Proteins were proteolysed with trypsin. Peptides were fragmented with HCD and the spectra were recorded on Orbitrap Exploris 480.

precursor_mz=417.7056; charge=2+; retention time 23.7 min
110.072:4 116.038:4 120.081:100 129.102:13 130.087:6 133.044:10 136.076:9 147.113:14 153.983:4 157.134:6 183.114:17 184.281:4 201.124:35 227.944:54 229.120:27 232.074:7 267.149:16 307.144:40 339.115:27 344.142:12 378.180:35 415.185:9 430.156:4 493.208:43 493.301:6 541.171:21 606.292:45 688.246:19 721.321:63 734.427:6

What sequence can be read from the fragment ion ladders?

The precursor, m/z 417.7056 with charge state 2+, has neutral mass 833.397 Da.

y series from the C-terminal end, starting value H2O + H+ (19.018):
y1 147.113: +128.095 = K
y2 307.144: +160.031 = C(+57.02)
y3 378.180: +71.036 = A
y4 493.208: +115.028 = D
y5 606.292: +113.084 = L/I
y6 721.321: +115.029 = D
Beyond the last y ion, up to the whole peptide (MH+): 113.08 = L/I

LDLDAC[+57.0215]K is the matched peptide, and its calculated mass is 833.395 Da. The masses do not tell L from I, so that choice is not read from the ladders.

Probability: 0.99
Interpreted peaks: y1 = 147.113, y2 = 307.144, y3 = 378.180, y4 = 493.208, y5 = 606.292, y6 = 721.321, b2 = 229.120, y1-18 = 129.102, y1-17 = 130.087, a2 = 201.124, internal AC[+57.0215] = 232.074, internal DLDA = 415.185, imm(C(cam)) = 133.044